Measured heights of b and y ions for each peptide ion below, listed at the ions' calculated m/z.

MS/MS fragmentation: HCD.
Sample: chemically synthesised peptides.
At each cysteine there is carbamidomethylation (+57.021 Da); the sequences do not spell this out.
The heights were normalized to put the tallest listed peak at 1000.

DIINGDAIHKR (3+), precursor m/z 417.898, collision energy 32
175.12 <1000> [y1]
220.64 <48> [y3²⁺]
229.12 <233> [b2]
277.18 <161> [y4²⁺]
303.21 <162> [y2]
312.70 <105> [y5²⁺]
398.72 <308> [y7²⁺]
440.27 <427> [y3]
455.75 <739> [y8²⁺]
456.25 <212> [b4]
512.29 <348> [y9²⁺]
553.36 <306> [y4]
624.39 <424> [y5]
739.42 <137> [y6]
796.44 <525> [y7]
910.49 <391> [y8]

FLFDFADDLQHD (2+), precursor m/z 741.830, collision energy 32
134.04 <37> [y1]
261.16 <1000> [b2]
271.10 <707> [y2]
399.16 <179> [y3]
408.23 <68> [b3]
480.71 <29> [y8²⁺]
512.25 <176> [y4]
523.26 <129> [b4]
627.27 <209> [y5]
670.32 <31> [b5]
742.30 <383> [y6]
813.34 <475> [y7]
960.41 <540> [y8]
1075.43 <573> [y9]
1222.50 <673> [y10]
1335.59 <43> [y11]

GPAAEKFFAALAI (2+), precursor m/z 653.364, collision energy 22
132.10 <67> [y1]
155.08 <26> [b2]
203.14 <479> [y2]
226.12 <47> [b3]
297.16 <82> [b4]
316.22 <103> [y3]
387.26 <37> [y4]
426.20 <132> [b5]
458.30 <29> [y5]
460.24 <21> [b9²⁺]
495.76 <388> [b10²⁺]
505.29 <4> [y9²⁺]
552.30 <1000> [b11²⁺]
554.29 <44> [b6]
587.82 <992> [b12²⁺]
605.37 <10> [y6]
624.85 <12> [y12²⁺]
701.36 <49> [b7]
848.43 <61> [b8]
880.53 <28> [y8]
919.47 <108> [b9]
990.50 <425> [b10]
1009.57 <37> [y9]
1080.61 <26> [y10]
1103.59 <418> [b11]
1151.65 <15> [y11]
1174.63 <100> [b12]

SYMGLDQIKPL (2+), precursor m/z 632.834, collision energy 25
132.10 <61> [y1]
229.15 <1000> [y2]
251.10 <494> [b2]
357.25 <297> [y3]
382.14 <103> [b3]
439.16 <69> [b4]
470.33 <55> [y4]
507.79 <300> [y9²⁺]
552.25 <65> [b5]
589.32 <24> [y10²⁺]
598.39 <54> [y5]
667.28 <39> [b6]
713.42 <250> [y6]
795.33 <118> [b7]
826.50 <77> [y7]
883.52 <627> [y8]
908.42 <355> [b8]
1014.57 <600> [y9]
1036.51 <146> [b9]

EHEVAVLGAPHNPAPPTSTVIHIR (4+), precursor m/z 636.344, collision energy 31
175.12 <133> [y1]
213.13 <51> [y3²⁺]
267.11 <307> [b2]
269.68 <100> [y4²⁺]
288.20 <80> [y2]
319.21 <35> [y5²⁺]
369.73 <68> [y6²⁺]
389.71 <26> [b7²⁺]
396.15 <280> [b3]
413.25 <130> [y7²⁺]
418.22 <34> [b8²⁺]
418.88 <42> [b12³⁺]
425.26 <271> [y3]
474.91 <35> [b14³⁺]
495.22 <116> [b4]
507.26 <29> [b15³⁺]
512.30 <125> [y9²⁺]
538.35 <592> [y4]
546.30 <30> [y15³⁺]
560.83 <1000> [y10²⁺]
566.26 <182> [b5]
570.79 <70> [b11²⁺]
588.99 <33> [y17³⁺]
627.81 <567> [b12²⁺]
635.99 <135> [b19³⁺]
637.41 <143> [y5]
644.87 <73> [y12²⁺]
665.33 <176> [b6]
676.34 <70> [b13²⁺]
711.86 <718> [b14²⁺]
738.46 <166> [y6]
760.39 <129> [b15²⁺]
778.41 <123> [b7]
825.49 <285> [y7]
835.43 <88> [b8]
882.98 <74> [y17²⁺]
906.47 <97> [b9]
926.54 <133> [y8]
939.52 <76> [y18²⁺]
1023.59 <251> [y9]
1120.65 <104> [y10]
1422.71 <55> [b14]

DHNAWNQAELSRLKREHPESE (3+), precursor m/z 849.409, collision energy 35
148.06 <15> [y1]
253.09 <1000> [b2]
367.14 <263> [b3]
438.17 <139> [b4]
461.19 <120> [y4]
469.20 <4> [b8²⁺]
598.25 <30> [y5]
624.25 <14> [b5]
640.84 <6> [y10²⁺]
684.35 <13> [y11²⁺]
711.83 <4> [b12²⁺]
738.30 <6> [b6]
740.90 <57> [y12²⁺]
768.37 <6> [b13²⁺]
805.42 <40> [y13²⁺]
840.94 <49> [y14²⁺]
866.35 <4> [b7]
883.39 <12> [y7]
904.97 <50> [y15²⁺]
910.47 <6> [b15²⁺]
961.99 <142> [y16²⁺]
1011.49 <10> [y8]
1043.52 <7> [b17²⁺]
1055.03 <178> [y17²⁺]
1090.55 <176> [y18²⁺]
1092.05 <27> [b18²⁺]
1124.57 <16> [y9]
1147.57 <273> [y19²⁺]

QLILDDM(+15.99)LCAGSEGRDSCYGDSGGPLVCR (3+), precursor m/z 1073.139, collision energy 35
175.12 <277> [y1]
242.15 <698> [b2]
335.15 <175> [y2]
355.23 <521> [b3]
434.22 <78> [y3]
644.35 <103> [y5]
701.38 <90> [y6]
845.43 <1000> [y8]
878.38 <211> [y16²⁺]
960.46 <69> [y9]
986.42 <79> [y18²⁺]
1014.93 <309> [y19²⁺]
1017.48 <204> [y10]
1050.45 <248> [y20²⁺]
1130.46 <239> [y21²⁺]
1186.99 <92> [b21²⁺]
1187.00 <92> [y22²⁺]
1287.53 <130> [b24²⁺]
1427.60 <208> [y13]

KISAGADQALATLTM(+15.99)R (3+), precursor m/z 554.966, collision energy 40
175.12 <592> [y1]
242.19 <139> [b2]
264.66 <40> [b6²⁺]
268.65 <47> [y4²⁺]
322.17 <149> [b7²⁺]
329.22 <155> [b3]
386.20 <150> [b8²⁺]
400.26 <123> [b4]
421.72 <105> [b9²⁺]
423.20 <773> [y3]
457.28 <261> [b5]
528.31 <543> [b6]
536.29 <496> [y4]
637.33 <916> [y5]
643.34 <726> [b7]
671.37 <33> [b14²⁺]
708.37 <948> [y6]
771.40 <771> [b8]
821.45 <255> [y7]
842.44 <1000> [b9]
892.49 <62> [y8]
955.52 <82> [b10]

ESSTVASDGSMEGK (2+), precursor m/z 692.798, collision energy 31
147.11 <5> [y1]
204.13 <79> [y2]
217.08 <53> [b2]
304.11 <14> [b3]
333.18 <66> [y3]
405.16 <35> [b4]
441.19 <21> [y9²⁺]
464.22 <51> [y4]
490.72 <4> [y10²⁺]
504.23 <22> [b5]
551.25 <30> [y5]
575.27 <5> [b6]
608.27 <165> [y6]
723.30 <133> [y7]
810.33 <444> [y8]
881.37 <1000> [y9]
980.44 <240> [y10]
1081.48 <96> [y11]
1168.52 <94> [y12]
1255.55 <5> [y13]

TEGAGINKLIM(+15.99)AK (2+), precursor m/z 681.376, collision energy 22
147.11 <82> [y1]
218.15 <96> [y2]
231.10 <172> [b2]
288.12 <77> [b3]
359.16 <101> [b4]
365.19 <165> [y3]
478.27 <84> [y4]
502.30 <57> [y9²⁺]
529.26 <116> [b6]
537.82 <80> [y10²⁺]
566.33 <1000> [y11²⁺]
572.81 <60> [b11²⁺]
591.35 <71> [y5]
608.32 <79> [b12²⁺]
630.85 <74> [y12²⁺]
719.45 <72> [y6]
771.40 <58> [b8]
833.49 <234> [y7]
884.48 <91> [b9]
946.58 <58> [y8]
997.57 <131> [b10]
1003.60 <132> [y9]
1131.66 <142> [y11]
1144.60 <52> [b11]
1215.64 <69> [b12]